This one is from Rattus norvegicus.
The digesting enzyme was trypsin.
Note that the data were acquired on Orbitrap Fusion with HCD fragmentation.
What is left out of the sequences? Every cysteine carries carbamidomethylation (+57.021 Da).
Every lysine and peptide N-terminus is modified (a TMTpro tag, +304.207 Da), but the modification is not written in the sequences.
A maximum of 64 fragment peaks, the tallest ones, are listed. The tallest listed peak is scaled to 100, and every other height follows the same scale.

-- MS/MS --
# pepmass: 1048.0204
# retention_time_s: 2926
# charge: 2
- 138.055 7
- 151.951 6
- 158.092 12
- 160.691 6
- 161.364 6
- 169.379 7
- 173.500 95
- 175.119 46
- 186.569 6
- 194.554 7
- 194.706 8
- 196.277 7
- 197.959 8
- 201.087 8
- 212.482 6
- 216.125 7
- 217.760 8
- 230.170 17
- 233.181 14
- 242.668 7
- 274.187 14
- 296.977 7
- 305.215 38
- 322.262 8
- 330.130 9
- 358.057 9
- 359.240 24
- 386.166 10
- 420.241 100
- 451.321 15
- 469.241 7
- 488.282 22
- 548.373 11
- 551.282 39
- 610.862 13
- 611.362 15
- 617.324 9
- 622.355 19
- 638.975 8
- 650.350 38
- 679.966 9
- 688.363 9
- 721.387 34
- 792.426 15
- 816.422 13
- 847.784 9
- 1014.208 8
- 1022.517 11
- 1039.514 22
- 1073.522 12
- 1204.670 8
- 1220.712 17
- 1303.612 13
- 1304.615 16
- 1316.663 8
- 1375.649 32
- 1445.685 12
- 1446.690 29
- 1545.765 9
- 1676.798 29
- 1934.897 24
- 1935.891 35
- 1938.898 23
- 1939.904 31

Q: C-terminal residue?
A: It is arginine (R).

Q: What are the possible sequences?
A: DMVAATEQEQAEEALR
Posterior probability: 0.99
Alternatives: n/a

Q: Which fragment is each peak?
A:
y1-NH3+ 158.09
y1+ 175.12
intact tag 305.22
AEE internal 330.13
y3+ 359.24
QEQ internal 386.17
b1+ 420.24
y4+ 488.28
b2+ 551.28
y5+ 617.32
a3+ 622.36
b3+ 650.35
y6+ 688.36
b4+ 721.39
b5+ 792.43
y7+ 816.42
b7+ 1022.52
p-NH3++ 1039.51
y9+ 1073.52
y11+ 1303.61
y11+ M+1 1304.62
y13+ 1445.69

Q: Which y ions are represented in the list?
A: y1, y3, y4, y5, y6, y7, y9, y11 and y13.

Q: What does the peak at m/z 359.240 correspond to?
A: m/z 359.240: y3+, the last 3 residues (ALR), charge 1+.

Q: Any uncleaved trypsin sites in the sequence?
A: None present.